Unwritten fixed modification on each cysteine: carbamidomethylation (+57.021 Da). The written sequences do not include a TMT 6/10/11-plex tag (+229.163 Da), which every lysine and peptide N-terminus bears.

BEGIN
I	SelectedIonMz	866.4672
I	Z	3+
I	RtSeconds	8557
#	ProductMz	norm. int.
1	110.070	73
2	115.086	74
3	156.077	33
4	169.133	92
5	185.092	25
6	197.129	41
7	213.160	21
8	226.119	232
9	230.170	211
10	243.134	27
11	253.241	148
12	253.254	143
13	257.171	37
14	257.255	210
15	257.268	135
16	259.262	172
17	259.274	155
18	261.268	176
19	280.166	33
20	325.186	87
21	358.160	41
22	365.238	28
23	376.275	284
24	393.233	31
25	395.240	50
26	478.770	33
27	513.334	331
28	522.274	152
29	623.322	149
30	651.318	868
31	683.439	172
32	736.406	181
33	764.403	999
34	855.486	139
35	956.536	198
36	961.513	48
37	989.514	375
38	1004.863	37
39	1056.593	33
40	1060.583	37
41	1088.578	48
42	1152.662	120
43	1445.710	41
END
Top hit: YEEIPQVLEDPVTGDGIHK (very high, 99%)
Molecular formula: C111[13C]8H187N25[15N]2O37
Monoisotopic mass: 2596.3790 Da
Share of listed intensity explained: 78%
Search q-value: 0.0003
Protein: V-type proton ATPase subunit a (MGAL_10B027985, A0A8B6DAR5)
Taxon: Mytilus galloprovincialis
Measured neutral mass: 2596.380 Da
Order taken from the database: P5-Q6, L8-D10, P11-V12, G14-D15, G16-I17
Fragment ions: 110.070 = immonium H, 169.133 = int. PV-CO, 197.129 = int. PV, 213.160 = int. VL, 226.119 = int. PQ, 230.170 = intact tag, 243.134 = int. EI, 257.171 = y(2)^2+, 325.186 = int. PQV, 358.160 = int. LED, 365.238 = a(1), 376.275 = y(1), 393.233 = b(1), 478.770 = y(7)^2+, 513.334 = y(2), 522.274 = b(2), 623.322 = a(3), 651.318 = b(3), 683.439 = y(4), 736.406 = a(4), 764.403 = b(4), 855.486 = y(6), 956.536 = y(7), 961.513 = a(6), 989.514 = b(6), 1060.583 = a(7), 1088.578 = b(7), 1152.662 = y(9)

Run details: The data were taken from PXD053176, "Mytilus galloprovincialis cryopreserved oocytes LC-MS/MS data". Derived from Mytilus galloprovincialis. Conditions of this sample: material: oocytes; multiplexed conditions: seawater control, DMSO 1.5 M, ethylene glycol 1.5 M, each cryoprotectant with flash freezing or monitored slow freezing; fraction: 3. Protease used: trypsin. Instrument for these spectra: LTQ Orbitrap Elite.